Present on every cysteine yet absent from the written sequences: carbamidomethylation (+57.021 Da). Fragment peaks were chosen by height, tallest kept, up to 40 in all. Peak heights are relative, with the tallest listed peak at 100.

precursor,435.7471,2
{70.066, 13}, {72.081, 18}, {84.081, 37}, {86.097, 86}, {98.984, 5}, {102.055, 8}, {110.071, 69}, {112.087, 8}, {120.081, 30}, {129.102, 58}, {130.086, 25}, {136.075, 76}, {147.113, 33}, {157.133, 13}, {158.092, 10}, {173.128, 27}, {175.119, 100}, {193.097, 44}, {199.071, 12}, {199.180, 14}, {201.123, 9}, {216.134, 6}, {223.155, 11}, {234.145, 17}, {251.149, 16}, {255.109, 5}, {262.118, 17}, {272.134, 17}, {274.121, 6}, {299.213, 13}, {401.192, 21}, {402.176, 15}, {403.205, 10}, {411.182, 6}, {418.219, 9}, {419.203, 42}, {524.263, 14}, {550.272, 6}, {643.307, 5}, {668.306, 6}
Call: HLCLISK (prob. 99%)
Modifications: only the fixed ones; Monoisotopic mass: 869.4793 Da; Explained intensity: 40%; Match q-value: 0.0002; Protein match: Uncharacterized protein (100123820, A0A7M7G8W7); Protein's organism: Nasonia vitripennis; Neutral mass: 869.480 Da
Peaks accounted for: 84.081 (K-NH3 immonium), 86.097 (L/I immonium), 110.071 (H immonium), 129.102 (y1-H2O), 130.086 (y1-NH3), 147.113 (y1), 216.134 (y2-H2O), 223.155 (a2), 234.145 (y2), 251.149 (b2), 411.182 (b3), 524.263 (b4)

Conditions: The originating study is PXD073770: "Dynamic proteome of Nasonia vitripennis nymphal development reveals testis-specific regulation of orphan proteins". The sample originates from Nasonia vitripennis. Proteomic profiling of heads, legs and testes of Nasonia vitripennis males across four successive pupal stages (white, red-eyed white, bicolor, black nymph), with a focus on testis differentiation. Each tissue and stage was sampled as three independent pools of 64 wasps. Cleavage enzyme: trypsin. These spectra were measured on Q Exactive HF.